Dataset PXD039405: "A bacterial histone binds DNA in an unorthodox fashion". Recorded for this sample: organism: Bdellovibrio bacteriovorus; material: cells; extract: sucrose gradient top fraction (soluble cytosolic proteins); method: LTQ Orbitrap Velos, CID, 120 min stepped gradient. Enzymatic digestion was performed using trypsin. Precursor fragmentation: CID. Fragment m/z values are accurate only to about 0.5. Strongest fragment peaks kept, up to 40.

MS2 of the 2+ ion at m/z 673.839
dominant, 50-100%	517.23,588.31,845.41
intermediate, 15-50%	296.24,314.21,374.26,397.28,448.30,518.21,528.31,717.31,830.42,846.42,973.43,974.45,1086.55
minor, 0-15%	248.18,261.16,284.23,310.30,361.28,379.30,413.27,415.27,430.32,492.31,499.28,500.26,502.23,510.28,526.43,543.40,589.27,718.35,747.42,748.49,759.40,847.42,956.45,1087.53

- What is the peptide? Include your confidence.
  M(ox)LLQQEAPTSGR (99%)

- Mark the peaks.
  b2 (261.16), b3 (374.26), y5-H2O (499.28), y5-NH3 (500.26), b4 (502.23), y5 (517.23), y5 M+1 (518.21), y6 (588.31), y6 M+1 (589.27), y7 (717.31), y7 M+1 (718.35), b6 (759.40), b7 (830.42), y8 (845.41), y8 M+1 (846.42), y9-NH3 (956.45), y9 (973.43), y9 M+1 (974.45), y10 (1086.55), y10 M+1 (1087.53)